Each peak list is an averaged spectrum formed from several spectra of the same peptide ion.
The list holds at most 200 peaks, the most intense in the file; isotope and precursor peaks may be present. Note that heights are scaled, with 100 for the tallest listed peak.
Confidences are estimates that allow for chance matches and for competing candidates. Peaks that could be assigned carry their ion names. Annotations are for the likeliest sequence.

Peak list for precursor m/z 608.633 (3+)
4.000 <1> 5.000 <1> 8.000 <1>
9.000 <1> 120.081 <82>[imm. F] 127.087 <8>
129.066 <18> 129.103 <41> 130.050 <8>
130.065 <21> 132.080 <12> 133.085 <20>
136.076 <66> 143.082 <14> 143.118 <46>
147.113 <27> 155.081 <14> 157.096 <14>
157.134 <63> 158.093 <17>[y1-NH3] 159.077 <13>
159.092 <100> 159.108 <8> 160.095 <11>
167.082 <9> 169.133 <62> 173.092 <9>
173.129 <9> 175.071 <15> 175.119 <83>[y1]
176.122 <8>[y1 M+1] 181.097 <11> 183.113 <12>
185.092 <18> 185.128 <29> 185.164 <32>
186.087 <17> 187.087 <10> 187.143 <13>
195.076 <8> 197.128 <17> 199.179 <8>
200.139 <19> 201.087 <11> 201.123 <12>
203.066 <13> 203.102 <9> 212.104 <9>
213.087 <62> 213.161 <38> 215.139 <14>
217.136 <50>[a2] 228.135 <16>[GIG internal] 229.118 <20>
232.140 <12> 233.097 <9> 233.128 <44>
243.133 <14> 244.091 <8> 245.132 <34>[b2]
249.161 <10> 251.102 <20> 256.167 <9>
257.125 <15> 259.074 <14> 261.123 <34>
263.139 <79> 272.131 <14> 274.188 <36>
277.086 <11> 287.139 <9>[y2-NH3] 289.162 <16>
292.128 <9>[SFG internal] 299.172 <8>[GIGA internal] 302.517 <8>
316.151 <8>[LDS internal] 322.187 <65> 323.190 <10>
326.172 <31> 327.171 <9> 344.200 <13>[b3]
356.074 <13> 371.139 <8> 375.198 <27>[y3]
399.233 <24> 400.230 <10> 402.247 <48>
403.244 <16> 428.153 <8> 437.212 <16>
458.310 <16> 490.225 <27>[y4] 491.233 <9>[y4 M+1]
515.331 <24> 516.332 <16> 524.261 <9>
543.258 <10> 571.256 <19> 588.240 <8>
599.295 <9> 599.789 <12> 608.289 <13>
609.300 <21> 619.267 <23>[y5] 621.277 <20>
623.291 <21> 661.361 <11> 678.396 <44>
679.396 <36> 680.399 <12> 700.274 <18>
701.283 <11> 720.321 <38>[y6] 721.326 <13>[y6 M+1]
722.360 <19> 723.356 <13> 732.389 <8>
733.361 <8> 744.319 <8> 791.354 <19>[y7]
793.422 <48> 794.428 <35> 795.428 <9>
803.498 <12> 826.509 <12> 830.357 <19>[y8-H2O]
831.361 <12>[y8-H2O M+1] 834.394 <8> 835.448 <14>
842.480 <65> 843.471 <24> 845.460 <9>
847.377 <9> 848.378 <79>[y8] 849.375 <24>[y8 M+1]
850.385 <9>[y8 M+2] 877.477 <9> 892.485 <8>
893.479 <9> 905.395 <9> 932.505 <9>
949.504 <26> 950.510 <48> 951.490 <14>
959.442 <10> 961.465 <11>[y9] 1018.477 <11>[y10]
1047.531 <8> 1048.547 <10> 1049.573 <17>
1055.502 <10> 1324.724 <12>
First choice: IMVLDSFGIGATEDAER
Posterior probability: 0.99
Not ruled out: none
PTMs: none; Molecular formula: C78H126N20O28S; Matched intensity: 21%; Cleavages seen: 11 of 16; Source protein: Phosphopentomutase (deoB, P0A6K6); Position in protein: 6-22

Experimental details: The material is from Escherichia coli. Precursor fragmentation: HCD.